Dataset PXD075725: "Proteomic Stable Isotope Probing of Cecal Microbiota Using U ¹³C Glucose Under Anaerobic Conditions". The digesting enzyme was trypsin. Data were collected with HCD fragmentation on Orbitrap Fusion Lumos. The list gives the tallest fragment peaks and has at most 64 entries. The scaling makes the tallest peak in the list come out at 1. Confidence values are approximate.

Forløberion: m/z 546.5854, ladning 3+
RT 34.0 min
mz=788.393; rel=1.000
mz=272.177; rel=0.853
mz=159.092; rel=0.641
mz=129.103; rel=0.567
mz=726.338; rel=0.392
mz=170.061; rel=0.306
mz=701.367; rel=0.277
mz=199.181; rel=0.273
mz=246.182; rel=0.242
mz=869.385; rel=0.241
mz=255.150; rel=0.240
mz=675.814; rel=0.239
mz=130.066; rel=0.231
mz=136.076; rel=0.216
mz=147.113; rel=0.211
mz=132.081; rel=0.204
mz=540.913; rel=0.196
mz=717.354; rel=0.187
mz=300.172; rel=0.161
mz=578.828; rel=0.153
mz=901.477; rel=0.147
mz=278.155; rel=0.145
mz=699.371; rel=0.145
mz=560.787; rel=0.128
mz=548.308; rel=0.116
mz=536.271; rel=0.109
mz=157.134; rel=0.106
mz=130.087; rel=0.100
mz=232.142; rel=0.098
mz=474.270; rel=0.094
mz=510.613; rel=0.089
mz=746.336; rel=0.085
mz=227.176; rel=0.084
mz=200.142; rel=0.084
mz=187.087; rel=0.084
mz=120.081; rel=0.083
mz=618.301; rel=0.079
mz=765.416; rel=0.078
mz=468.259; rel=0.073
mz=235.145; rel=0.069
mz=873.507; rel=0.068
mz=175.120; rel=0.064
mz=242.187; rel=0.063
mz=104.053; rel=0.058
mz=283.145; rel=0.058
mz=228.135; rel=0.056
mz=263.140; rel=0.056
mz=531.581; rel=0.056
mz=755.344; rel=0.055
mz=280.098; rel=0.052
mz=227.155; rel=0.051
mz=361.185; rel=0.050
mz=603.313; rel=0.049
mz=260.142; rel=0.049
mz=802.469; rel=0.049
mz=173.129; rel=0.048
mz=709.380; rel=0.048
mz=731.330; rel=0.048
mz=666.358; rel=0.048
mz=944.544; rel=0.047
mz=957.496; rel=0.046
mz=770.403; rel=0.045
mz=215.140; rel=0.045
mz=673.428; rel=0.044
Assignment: WTDDDRINNMVMK [99%]
PTMs: none
Molecular formula: C68H108N20O23S2
Calculated mass: 1636.7338 Da
Intensity explained: 28%
Bond coverage: 6 of 12
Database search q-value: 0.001
Peak annotations: 104.053 imm M, 129.103 y1-H2O, 130.087 y1-NH3, 147.113 y1, 159.092 imm W, 260.142 a2, 278.155 y2, 540.913 precursor-NH3 3+, 560.787 y9 2+, 618.301 y10 2+, 675.814 y11 2+, 726.338 y12 2+